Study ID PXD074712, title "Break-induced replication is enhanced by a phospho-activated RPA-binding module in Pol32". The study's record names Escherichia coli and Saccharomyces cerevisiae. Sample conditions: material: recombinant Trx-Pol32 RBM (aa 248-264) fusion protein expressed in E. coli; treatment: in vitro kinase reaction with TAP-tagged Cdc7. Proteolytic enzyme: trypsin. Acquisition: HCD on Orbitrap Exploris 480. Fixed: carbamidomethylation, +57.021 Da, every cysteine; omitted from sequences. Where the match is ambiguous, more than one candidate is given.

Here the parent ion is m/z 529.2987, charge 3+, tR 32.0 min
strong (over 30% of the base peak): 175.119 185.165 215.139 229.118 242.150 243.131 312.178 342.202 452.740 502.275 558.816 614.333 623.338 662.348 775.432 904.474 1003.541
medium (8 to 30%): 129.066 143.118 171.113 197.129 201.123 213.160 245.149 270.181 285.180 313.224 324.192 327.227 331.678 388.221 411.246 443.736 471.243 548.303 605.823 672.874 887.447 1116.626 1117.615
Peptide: AGLVELVEINHVHR
Reliability: 99%
Mods: none
Formula: C70H116N22O20
Monoisotopic mass: 1584.8736 Da
Explained intensity: 87%
Backbone bonds with an ion: 12 of 13
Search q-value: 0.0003
Species: Escherichia coli
Neutral mass: 1584.874 Da
Order not shown by the fragments: A1-G2
Annotation:
129.066 b2
143.118 int. GL-CO
171.113 int. GL
175.119 y1
185.165 int. LV-CO
201.123 int. VE-CO
213.160 int. LV
229.118 int. VE
242.150 b3
270.181 int. GLV
312.178 y2
324.192 int. LVE-H2O
331.678 y5++
342.202 int. LVE
388.221 y6++
411.246 y3
443.736 y7-H2O++
452.740 y7++
471.243 int. ELVE
502.275 y8++
548.303 y4
558.816 y9++
614.333 y10-H2O++
623.338 y10++
662.348 y5
672.874 y11++
775.432 y6
887.447 y7-NH3
904.474 y7
1003.541 y8
1116.626 y9